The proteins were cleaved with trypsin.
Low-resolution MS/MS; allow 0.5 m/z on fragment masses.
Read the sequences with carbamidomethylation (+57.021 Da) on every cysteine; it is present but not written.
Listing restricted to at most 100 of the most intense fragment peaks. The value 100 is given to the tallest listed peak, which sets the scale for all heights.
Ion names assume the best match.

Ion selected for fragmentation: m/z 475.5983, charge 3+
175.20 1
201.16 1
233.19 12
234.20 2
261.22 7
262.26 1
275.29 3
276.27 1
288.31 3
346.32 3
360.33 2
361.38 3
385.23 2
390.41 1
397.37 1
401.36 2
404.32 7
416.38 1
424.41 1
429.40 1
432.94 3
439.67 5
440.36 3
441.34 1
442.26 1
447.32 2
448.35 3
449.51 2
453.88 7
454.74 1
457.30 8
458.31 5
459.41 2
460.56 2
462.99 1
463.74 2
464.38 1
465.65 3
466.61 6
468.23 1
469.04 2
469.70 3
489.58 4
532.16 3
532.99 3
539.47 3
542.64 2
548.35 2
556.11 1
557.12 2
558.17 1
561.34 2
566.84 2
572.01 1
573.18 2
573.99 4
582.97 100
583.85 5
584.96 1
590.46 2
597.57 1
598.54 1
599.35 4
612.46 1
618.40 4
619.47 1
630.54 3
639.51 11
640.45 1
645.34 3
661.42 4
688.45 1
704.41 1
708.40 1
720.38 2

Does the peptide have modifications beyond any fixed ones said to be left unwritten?
No, none to report.

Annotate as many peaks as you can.
a2 (233.19); b2 (261.22); y2 (275.29); y9(2+) (539.47); y10(2+) (582.97); y11(2+) (639.51)

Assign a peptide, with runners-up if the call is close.
- FLSFVQLAEDKK - 0.99

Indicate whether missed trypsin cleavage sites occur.
The chain stayed uncut after K11, which makes 1.

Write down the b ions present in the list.
b2.

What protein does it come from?
Eukaryotic translation initiation factor 3 subunit M (A0A8W8MYJ5), residues 283 to 294; it is shared, with other genes numbering 3.